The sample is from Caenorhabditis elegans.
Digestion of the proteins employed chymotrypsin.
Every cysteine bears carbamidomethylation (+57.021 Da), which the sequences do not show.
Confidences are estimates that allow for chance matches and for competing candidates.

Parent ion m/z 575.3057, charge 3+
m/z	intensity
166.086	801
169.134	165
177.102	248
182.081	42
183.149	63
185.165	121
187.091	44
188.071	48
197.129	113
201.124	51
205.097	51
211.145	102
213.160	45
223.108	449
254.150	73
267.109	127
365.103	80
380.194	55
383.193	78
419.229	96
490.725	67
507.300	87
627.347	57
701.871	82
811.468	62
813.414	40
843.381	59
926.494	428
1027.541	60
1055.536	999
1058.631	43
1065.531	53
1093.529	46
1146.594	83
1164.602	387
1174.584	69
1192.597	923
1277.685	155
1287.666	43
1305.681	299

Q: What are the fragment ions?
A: 166.086 (y1), 223.108 (y2), 419.229 (y4), 213.160 (b2), 627.347 (b5), 811.468 (b7), 926.494 (b8), 1055.536 (b9), 1192.597 (b10), 1305.681 (b11), 701.871 (b12(2+)), 205.097 (y2-18), 1174.584 (b10-18), 1287.666 (b11-18), 185.165 (a2), 1027.541 (a9), 1164.602 (a10), 1277.685 (a11), 169.134 (PV-28 internal), 183.149 (LP-28 internal), 197.129 (PV internal), 211.145 (LP internal), 254.150 (PVG internal), 267.109 (EH internal), 380.194 (EHL internal)

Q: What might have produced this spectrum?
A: LVERELADEHLPVGF
How sure: near certain